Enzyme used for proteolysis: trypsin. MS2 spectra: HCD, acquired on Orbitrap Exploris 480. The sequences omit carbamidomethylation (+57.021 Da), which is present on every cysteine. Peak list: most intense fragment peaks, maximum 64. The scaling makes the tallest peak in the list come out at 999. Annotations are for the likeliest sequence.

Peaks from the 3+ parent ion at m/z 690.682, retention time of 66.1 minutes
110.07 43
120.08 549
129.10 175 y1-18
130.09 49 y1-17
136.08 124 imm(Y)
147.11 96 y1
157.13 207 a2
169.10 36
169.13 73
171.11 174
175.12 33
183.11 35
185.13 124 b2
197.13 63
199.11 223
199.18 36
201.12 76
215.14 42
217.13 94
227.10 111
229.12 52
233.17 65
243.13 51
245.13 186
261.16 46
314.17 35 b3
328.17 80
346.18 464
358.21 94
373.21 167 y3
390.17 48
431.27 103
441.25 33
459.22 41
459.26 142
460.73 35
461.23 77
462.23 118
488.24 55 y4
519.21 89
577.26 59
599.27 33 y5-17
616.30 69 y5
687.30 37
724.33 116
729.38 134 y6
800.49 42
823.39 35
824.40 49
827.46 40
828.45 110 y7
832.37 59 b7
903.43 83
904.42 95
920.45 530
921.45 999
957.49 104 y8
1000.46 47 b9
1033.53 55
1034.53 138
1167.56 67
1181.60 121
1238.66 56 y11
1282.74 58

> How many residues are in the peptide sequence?
It contains 18 residues.

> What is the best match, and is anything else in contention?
{"AIEPEYEPAIEVLQDPEK": 0.99}

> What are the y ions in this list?
y1, y3, y4, y5, y6, y7, y8 and y11.

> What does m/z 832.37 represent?
The peak at m/z 832.37 is b7: the first 7 residues (AIEPEYE), charge 1+.

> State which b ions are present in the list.
b2, b3, b7 and b9.